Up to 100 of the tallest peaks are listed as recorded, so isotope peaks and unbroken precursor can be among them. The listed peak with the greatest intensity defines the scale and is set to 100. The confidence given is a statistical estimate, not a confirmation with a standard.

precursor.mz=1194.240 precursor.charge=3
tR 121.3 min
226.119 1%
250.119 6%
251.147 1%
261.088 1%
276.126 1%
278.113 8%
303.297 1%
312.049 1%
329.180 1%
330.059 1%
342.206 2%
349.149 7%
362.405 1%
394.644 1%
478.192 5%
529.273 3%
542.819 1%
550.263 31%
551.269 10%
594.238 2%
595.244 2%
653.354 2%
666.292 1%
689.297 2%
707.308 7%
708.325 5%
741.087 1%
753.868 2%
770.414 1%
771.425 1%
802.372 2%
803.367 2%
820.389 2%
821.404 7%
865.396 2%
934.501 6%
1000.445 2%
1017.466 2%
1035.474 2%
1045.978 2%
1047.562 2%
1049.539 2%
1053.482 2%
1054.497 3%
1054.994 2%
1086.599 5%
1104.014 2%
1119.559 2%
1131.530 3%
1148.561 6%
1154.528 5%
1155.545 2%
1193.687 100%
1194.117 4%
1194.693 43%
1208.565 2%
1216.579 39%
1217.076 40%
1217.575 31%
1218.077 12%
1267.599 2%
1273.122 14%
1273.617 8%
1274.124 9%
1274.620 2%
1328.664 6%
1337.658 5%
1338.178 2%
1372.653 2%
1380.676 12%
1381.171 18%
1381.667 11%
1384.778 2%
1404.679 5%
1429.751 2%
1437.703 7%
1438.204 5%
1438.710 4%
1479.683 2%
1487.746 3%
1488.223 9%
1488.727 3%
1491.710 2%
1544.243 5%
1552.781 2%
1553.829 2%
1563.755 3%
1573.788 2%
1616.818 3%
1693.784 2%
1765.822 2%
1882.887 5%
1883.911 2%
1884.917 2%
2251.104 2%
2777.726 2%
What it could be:
* NYAEQTLSQLPQVQNTAMASHLTSTSLDPYDR at M+1 (highly likely, 90%)
Modified residues: none; Chemical formula: C152H239N43O55S; Calculated mass: 3578.6947 Da; Matched intensity: 54%; Bond coverage: 18 of 31; Organism: Homo sapiens; Order not shown by the fragments: N1-Y2, S8-Q9, P11-Q12, Q14-A17, M18-A19, S24-T25, S26-D28, P29-R32
Annotated peaks: 1217.076 [y22++ isotope], 1216.579 [y22++], 1217.575 [y22++ 2nd isotope], 550.263 [y4+], 1381.171 [y25++ isotope], 1273.122 [y23++], 1380.676 [y25++], 1218.077 [y22++ 3rd isotope], 1381.667 [y25++ 2nd isotope], 551.269 [y4+ isotope], 1274.124 [y23++ 2nd isotope], 278.113 [b2+], 1273.617 [y23++ isotope], 349.149 [b3+], 707.308 [b6+], 1148.561 [b10+], 250.119 [a2+], 1328.664 [y24-NH3++], 1154.528 [y10+], 1404.679 [y12+], 478.192 [b4+], 1487.746 [y27++], 1131.530 [b10-NH3+], 1054.497 [y19++], 1491.710 [y13+], 1053.482 [y9+], 865.396 [y7+], 1693.784 [y15+], 1035.474 [b9+], 802.372 [b7-H2O+], 820.389 [b7+], 1274.620 [y23++ 3rd isotope], 1104.014 [y20++], 1054.994 [y19++ isotope], 1267.599 [y11+], 1017.466 [b9-H2O+], 689.297 [b6-H2O+], 1045.978 [y19-NH3++], 329.180 [int. LSQ], 226.119 [int. PQ], 261.088 [b2-NH3+]

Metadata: organism=Homo sapiens. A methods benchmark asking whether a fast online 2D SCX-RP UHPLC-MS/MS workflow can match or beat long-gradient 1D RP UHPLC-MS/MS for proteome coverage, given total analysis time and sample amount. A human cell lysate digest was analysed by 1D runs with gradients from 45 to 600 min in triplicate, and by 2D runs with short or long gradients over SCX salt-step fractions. Recorded for this sample: material: cell lysate tryptic digest; method: 1D RP UHPLC-MS/MS, 180 min gradient. Fragmented using HCD.